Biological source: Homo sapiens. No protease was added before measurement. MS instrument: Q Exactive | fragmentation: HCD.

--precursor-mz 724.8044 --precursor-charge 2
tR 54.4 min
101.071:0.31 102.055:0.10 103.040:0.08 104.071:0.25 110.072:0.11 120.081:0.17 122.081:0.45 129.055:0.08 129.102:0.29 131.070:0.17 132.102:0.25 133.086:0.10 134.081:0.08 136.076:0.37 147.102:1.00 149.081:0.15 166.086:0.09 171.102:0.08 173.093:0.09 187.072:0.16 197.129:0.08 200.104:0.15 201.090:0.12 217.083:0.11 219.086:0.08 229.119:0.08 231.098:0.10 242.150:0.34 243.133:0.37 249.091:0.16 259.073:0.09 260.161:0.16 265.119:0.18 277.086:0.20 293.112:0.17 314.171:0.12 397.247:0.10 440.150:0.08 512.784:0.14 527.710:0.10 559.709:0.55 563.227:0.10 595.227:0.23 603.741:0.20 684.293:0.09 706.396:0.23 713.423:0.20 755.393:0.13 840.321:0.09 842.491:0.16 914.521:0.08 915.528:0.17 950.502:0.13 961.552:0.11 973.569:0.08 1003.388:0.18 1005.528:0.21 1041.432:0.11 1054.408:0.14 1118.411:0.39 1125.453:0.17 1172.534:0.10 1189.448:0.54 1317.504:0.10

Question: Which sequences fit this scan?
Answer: M[+15.9949]EYDREYDAQL
Estimated probability: 99%

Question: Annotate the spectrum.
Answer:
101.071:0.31 [immonium Q] 102.055:0.10 [immonium E] 103.040:0.08 [none] 104.071:0.25 [none] 110.072:0.11 [none] 120.081:0.17 [none] 122.081:0.45 [none] 129.055:0.08 [none] 129.102:0.29 [none] 131.070:0.17 [none] 132.102:0.25 [y1] 133.086:0.10 [none] 134.081:0.08 [none] 136.076:0.37 [immonium Y] 147.102:1.00 [none] 149.081:0.15 [none] 166.086:0.09 [none] 171.102:0.08 [none] 173.093:0.09 [none] 187.072:0.16 [none] 197.129:0.08 [none] 200.104:0.15 [none] 201.090:0.12 [none] 217.083:0.11 [none] 219.086:0.08 [none] 229.119:0.08 [none] 231.098:0.10 [none] 242.150:0.34 [y2-H2O] 243.133:0.37 [y2-NH3] 249.091:0.16 [a2] 259.073:0.09 [b2-H2O] 260.161:0.16 [y2] 265.119:0.18 [none] 277.086:0.20 [b2] 293.112:0.17 [none] 314.171:0.12 [y3-NH3] 397.247:0.10 [none] 440.150:0.08 [b3] 512.784:0.14 [none] 527.710:0.10 [none] 559.709:0.55 [b8 2+] 563.227:0.10 [none] 595.227:0.23 [b9 2+] 603.741:0.20 [none] 684.293:0.09 [none] 706.396:0.23 [none] 713.423:0.20 [none] 755.393:0.13 [none] 840.321:0.09 [b6] 842.491:0.16 [none] 914.521:0.08 [none] 915.528:0.17 [none] 950.502:0.13 [none] 961.552:0.11 [none] 973.569:0.08 [none] 1003.388:0.18 [b7] 1005.528:0.21 [none] 1041.432:0.11 [none] 1054.408:0.14 [b8-CH4SO] 1118.411:0.39 [b8] 1125.453:0.17 [b9-CH4SO] 1172.534:0.10 [y9] 1189.448:0.54 [b9] 1317.504:0.10 [b10]

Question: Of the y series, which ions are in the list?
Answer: y1, y2 and y9.

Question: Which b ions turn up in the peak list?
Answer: b2, b3, b6, b7, b8, b9 and b10.

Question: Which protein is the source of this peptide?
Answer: Serine/threonine-protein kinase RIO3 (RIOK3, O14730), residues 86 to 96.